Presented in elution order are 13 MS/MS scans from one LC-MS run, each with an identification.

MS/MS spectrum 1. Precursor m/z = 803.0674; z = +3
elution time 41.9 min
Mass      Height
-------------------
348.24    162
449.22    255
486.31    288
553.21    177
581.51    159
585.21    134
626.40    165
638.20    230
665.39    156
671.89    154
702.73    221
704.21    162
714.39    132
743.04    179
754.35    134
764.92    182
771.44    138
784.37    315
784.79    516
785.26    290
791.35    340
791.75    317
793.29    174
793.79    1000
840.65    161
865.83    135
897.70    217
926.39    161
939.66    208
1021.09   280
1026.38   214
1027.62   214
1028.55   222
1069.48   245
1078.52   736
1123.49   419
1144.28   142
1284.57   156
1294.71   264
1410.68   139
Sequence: NHDYLQTQIGNPEGPEKPNKK (almost certain)
Identified fragments:
486.31  y4
840.65  y7
449.22  y8++
1026.38  y9
1123.49  y10
1294.71  y12
704.21  y13++
939.66  y17++
1021.09  y18++
1078.52  y19++
771.44  b6
1284.57  b11
784.79  b14++
553.21  y10-H2O++
1069.48  y19-H2O++
754.35  b6-NH3 or b20+++
897.70  b16++ or y8

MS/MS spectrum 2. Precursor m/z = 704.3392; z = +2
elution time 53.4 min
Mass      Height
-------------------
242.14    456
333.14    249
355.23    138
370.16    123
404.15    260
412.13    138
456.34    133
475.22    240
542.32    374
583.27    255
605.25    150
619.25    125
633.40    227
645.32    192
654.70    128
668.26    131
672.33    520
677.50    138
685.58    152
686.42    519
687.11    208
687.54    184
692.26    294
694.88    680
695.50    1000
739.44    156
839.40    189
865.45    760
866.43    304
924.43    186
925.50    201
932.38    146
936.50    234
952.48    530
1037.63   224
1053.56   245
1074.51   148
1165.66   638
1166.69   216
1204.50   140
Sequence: SPASLIM[Oxidation]SGESGAGK (highly likely)
Identified fragments:
605.25  y7
692.26  y8
839.40  y9
952.48  y10
456.34  b5
1204.50  b13
695.50  parent-H2O++

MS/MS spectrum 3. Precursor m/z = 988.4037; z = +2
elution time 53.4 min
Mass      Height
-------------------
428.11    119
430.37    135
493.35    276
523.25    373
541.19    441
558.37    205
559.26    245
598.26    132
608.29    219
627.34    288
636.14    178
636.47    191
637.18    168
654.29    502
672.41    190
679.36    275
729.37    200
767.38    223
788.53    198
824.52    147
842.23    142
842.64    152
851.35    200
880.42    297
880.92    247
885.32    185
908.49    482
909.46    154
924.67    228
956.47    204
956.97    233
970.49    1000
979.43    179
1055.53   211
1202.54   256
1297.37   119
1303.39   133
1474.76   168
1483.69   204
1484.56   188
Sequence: SEGGGGGGGGTFM[Oxidation]GGDADAQFK (almost certain)
Identified fragments:
493.35  y4
608.29  y5
679.36  y6
851.35  y8
908.49  y9
1055.53  y10
1202.54  y11
1474.76  y15
880.42  y20++
559.26  b8
1483.69  b18
541.19  b8-H2O
598.26  b9-H2O
979.43  parent-H2O++
909.46  y9 M+1
1484.56  b18 M+1

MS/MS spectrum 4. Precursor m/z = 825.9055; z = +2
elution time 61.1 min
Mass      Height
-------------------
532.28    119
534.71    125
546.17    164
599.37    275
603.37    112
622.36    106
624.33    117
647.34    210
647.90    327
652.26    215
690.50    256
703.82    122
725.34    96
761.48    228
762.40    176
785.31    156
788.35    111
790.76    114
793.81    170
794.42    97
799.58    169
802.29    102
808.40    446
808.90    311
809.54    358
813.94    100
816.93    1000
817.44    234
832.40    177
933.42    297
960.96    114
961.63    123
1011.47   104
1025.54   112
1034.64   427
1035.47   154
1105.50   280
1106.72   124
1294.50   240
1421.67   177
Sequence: TQMNAATTAASAATAAAK (almost certain)
Identified fragments:
532.28  y6
603.37  y7
761.48  y9
832.40  y10
933.42  y11
1034.64  y12
1105.50  y13
1421.67  y16
546.17  b5
599.37  b6-H2O
802.29  b8-NH3
816.93  parent-H2O++
1035.47  y12 M+1

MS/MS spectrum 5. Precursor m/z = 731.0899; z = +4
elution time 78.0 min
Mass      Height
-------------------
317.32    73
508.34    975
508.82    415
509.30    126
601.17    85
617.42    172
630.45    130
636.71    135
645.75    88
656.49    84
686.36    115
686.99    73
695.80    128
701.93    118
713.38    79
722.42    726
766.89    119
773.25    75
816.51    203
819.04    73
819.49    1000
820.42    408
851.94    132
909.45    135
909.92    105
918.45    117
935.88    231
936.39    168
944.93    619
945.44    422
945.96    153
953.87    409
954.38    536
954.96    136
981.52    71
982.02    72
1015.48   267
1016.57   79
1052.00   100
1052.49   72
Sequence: EGGGKDDWDGSDAVRPYTPVSDNSVLGK (highly likely)
Identified fragments:
317.32  y3
617.42  y6
819.49  y8
918.45  y9
1015.48  y10
508.34  y10++
766.89  y14++
816.51  y15++
851.94  y16++
909.45  y17++
981.52  y19++
645.75  b13++
773.25  b15++
954.38  b18++
1052.00  b20++
701.93  b20+++
686.36  b14-H2O++
944.93  b18-H2O++
820.42  y8 M+1
1016.57  y10 M+1

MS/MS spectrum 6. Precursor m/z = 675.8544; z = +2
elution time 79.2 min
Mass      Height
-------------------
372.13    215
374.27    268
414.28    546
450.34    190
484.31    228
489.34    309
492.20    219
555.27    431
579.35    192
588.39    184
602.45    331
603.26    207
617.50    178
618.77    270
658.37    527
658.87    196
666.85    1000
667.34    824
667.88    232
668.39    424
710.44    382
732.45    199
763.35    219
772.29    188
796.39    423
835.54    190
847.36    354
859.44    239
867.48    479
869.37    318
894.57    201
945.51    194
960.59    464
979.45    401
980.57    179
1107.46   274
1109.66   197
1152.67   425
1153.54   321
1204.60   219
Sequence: VVGDLAQFM[Oxidation]VAGK (almost certain)
Identified fragments:
374.27  y4
668.39  y6
796.39  y7
867.48  y8
980.57  y9
1152.67  y11
484.31  b5
555.27  b6
1204.60  b12
617.50  y12-H2O++
666.85  parent-H2O++
1153.54  y11 M+1

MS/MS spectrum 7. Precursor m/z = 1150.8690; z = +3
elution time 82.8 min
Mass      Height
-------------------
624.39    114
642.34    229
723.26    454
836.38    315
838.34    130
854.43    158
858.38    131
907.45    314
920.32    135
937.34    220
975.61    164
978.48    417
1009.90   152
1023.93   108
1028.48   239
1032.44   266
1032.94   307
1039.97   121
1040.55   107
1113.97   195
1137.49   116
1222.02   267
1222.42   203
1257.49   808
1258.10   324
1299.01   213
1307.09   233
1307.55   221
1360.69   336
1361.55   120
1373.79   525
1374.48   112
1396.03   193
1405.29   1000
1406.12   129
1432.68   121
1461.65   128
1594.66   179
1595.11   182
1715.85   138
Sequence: ATLDKLPDWNYDGSSTNQAPGEDSEVIM[Oxidation]KPR (highly likely)
Identified fragments:
975.61  y8
1373.79  y12
723.26  y13++
1009.90  y19++
1299.01  y23++
1405.29  y25++
937.34  y25+++
642.34  b6
854.43  b8
1040.55  b9
1432.68  b12
1039.97  b19++
624.39  b6-H2O
836.38  b8-H2O
1137.49  b10-NH3
1396.03  b26++ or y25-H2O++
1461.65  y26++ or a13

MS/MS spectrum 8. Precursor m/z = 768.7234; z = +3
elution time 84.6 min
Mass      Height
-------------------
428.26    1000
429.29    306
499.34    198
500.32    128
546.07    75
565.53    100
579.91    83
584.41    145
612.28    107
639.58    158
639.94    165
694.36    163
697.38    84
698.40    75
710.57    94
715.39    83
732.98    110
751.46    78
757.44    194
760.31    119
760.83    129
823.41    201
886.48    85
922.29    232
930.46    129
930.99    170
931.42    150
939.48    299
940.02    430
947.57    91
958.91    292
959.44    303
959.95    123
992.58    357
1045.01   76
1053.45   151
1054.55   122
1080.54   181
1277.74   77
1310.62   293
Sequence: KDINILSNASC[Carbamidomethyl]TTNC[Carbamidomethyl]LAPLAK (highly likely)
Identified fragments:
428.26  y4
499.34  y5
612.28  y6
886.48  y8
760.83  y14++
584.41  b5
697.38  b6
429.29  y4 M+1

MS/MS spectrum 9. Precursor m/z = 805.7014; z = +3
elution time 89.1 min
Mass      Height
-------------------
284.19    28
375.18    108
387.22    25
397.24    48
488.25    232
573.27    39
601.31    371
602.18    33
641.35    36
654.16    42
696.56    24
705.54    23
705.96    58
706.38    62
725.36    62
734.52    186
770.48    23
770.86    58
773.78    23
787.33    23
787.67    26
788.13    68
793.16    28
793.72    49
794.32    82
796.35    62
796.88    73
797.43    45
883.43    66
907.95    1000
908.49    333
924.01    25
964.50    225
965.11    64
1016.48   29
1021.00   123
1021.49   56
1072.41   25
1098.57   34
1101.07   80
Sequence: DVC[Carbamidomethyl]LIPVSAHGTNPASAAMC[Carbamidomethyl]GMR (highly likely)
Identified fragments:
725.36  y6
796.35  y7
883.43  y8
907.95  y18++
964.50  y19++
1021.00  y20++
1101.07  y21++
734.52  y21+++
375.18  b3
488.25  b4
601.31  b5
602.18  b5 M+1

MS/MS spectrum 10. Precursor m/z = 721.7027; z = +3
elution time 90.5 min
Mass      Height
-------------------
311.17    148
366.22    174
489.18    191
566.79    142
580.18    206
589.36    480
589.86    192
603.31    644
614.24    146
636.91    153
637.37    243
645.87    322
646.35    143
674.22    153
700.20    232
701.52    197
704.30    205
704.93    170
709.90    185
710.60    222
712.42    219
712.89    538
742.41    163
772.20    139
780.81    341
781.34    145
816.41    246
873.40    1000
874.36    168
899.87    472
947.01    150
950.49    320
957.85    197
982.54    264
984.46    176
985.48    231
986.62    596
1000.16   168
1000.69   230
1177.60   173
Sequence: NLAHNGEINTLIGNVNWQR (highly likely)
Identified fragments:
489.18  y3
603.31  y4
816.41  y6
873.40  y7
986.62  y8
1177.60  b11
589.36  b11++
645.87  b12++
674.22  b13++
780.81  b15++
636.91  b12-H2O++
874.36  y7 M+1

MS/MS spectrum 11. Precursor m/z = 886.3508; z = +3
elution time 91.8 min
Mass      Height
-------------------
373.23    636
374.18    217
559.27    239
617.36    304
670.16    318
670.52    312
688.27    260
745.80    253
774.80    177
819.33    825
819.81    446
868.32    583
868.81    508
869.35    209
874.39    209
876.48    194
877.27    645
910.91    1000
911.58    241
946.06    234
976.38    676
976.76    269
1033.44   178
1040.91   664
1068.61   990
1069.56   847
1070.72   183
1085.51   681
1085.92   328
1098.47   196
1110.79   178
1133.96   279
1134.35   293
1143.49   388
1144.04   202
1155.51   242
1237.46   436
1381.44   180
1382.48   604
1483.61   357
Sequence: ENFWEMGDTGPC[Carbamidomethyl]GPC[Carbamidomethyl]SEIHYDR (highly likely)
Identified fragments:
617.36  y10++
745.80  y12++
774.80  y13++
910.91  y16++
976.38  y17++
1040.91  y18++
1134.35  y19++
373.23  b3-H2O
559.27  b4-H2O
819.33  b6-H2O
876.48  b7-H2O
688.27  b5-H2O or y11-H2O++

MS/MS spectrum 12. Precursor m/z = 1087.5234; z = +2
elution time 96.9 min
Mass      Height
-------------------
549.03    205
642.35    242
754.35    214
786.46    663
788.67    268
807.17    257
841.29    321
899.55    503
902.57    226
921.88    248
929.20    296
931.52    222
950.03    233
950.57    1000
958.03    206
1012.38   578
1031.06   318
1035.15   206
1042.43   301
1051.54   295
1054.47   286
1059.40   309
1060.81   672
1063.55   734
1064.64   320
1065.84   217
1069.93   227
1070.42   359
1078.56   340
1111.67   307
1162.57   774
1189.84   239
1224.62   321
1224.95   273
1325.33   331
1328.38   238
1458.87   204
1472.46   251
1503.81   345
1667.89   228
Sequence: [Acetyl]-AEQHYDLLVIGGGSGGLAC[Carbamidomethyl]SK (highly likely)
Identified fragments:
950.57  y11
1063.55  y12
1162.57  y13
1503.81  y16
902.57  y18++
1031.06  y20++
786.46  b6
899.55  b7
1012.38  b8
1111.67  b9
1224.62  b10
1078.56  parent-H2O++
1064.64  y12 M+1

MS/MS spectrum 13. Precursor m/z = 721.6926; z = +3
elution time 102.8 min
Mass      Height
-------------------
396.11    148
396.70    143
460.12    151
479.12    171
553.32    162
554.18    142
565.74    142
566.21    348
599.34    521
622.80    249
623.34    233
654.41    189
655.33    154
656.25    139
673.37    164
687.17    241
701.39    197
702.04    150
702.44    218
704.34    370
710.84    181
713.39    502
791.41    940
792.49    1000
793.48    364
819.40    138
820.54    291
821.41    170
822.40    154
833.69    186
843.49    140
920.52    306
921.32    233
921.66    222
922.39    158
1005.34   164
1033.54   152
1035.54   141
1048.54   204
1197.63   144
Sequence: QNVETFTPNVIEPSFGIDR (highly likely)
Identified fragments:
460.12  y4
791.41  y7
920.52  y8
1033.54  y9
820.54  b7
566.21  b10++
622.80  b11++
687.17  b12++
701.39  b6-H2O
702.44  b6-NH3
843.49  b15-H2O++
821.41  b7 M+1

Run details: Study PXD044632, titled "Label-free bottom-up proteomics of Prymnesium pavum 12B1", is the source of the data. Source organism: Prymnesium parvum. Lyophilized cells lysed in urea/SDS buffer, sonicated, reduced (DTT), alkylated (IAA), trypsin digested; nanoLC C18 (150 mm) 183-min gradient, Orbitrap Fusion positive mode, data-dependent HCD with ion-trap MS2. Protein digestion was performed with trypsin. Setup: Orbitrap Fusion, CID. Fragments were measured at unit resolution, so match them within 0.5 m/z.